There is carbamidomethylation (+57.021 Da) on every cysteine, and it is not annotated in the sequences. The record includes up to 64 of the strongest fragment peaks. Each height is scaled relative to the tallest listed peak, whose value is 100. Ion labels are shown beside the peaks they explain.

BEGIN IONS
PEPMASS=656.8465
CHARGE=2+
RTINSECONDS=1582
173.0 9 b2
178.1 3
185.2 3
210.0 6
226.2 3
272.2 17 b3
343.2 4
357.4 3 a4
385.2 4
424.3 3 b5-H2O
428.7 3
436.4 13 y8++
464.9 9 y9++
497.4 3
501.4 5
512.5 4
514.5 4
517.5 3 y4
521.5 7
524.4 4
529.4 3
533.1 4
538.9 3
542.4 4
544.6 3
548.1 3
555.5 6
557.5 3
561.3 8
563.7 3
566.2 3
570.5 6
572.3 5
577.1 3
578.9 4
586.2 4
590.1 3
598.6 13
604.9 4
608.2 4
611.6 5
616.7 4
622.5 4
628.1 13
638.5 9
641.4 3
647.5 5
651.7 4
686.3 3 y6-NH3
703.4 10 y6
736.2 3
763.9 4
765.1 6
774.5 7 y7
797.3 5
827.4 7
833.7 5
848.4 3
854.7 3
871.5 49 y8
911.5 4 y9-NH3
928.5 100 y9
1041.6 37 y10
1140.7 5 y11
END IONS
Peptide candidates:
- TAVIGPAGENEVR (99%)
Modifications: none | Formula: C55H93N17O20 | Calculated monoisotopic mass: 1311.6783 Da | Precursor error: +0.1 ppm | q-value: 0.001 | Order taken from the database: T1-A2, G8-E9, N10-R13

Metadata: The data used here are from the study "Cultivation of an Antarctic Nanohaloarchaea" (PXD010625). Experimental condition: run type: fraction series; organism: Candidatus Nanohaloarchaeum antarcticus with Halorubrum lacusprofundi (enrichment co-culture); material: cells (whole cell protein extract); extract: SDS-PAGE gel slice, in-gel trypsin digest; fraction: gel slice 175-315 kDa. Digestion was done with trypsin. Data acquired on Orbitrap Fusion Lumos. Fragment m/z values are accurate only to about 0.5.